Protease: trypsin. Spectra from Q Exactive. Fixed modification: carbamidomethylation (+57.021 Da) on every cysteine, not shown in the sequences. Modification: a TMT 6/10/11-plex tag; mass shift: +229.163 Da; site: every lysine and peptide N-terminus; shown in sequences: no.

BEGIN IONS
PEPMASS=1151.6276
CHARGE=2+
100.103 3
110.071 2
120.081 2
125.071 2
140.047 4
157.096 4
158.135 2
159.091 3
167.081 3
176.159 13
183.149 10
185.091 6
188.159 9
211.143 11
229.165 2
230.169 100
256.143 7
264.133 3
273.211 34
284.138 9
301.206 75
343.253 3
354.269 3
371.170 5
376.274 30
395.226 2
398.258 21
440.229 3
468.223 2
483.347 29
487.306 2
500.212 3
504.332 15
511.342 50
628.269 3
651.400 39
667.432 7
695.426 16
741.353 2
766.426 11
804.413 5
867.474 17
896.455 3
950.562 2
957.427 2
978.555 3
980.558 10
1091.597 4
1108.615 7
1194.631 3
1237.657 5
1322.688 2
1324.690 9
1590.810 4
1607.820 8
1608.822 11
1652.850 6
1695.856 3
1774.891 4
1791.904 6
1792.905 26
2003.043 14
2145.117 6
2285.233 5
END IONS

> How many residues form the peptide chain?
Peptide length = 16 residues.

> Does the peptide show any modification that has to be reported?
No.

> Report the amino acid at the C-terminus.
Lysine, i.e. K.

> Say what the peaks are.
376.27: y1+ +K, 504.33: y2+ +Q, 651.40: y3+ +F, 766.43: y4+ +D, 867.47: y5+ +T, 980.56: y6+ +L, 1108.62: y7+ +Q, 1237.66: y8+ +E, 1324.69: y9+ +S, 1607.82: y11+ +PW, 804.41: y11++, 1791.90: y13+ +PS, 896.46: y13++, 301.21: b1+ +A, 398.26: b2+ +P, 511.34: b3+ +L, 695.43: b5+ +PS, 978.56: b7+ +PW, 1194.63: b9+ +SE, 1322.69: b10+ +Q, 487.31: y2-NH3+, 1091.60: y7-NH3+, 1774.89: y13-NH3+, 273.21: a1+, 483.35: a3+, 667.43: a5+, 950.56: a7+, 157.10: int PS-CO, 167.08: int PS-H2O, 183.15: int PL-CO, 185.09: int PS, 211.14: int PL, 256.14: int PW-CO, 284.14: int PW, 371.17: int SPW, 395.23: int PLPS, 468.22: int PSPW, 500.21: int PWSE, 628.27: int PWSEQ, 741.35: int PWSEQL, 120.08: F immonium, 159.09: W immonium, 230.17: cleaved tag, 1608.82: y11+ 13C

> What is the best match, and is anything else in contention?
  APLPSPWSEQLTDFQK (confidence 0.99)

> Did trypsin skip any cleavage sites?
No site was missed.

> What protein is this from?
Dynein heavy chain 7, axonemal (NEMVEDRAFT_v1g235331, A7SE81), residues 1982 to 1997.

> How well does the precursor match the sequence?
Calc. m/z 1151.6278, error -0.2 ppm.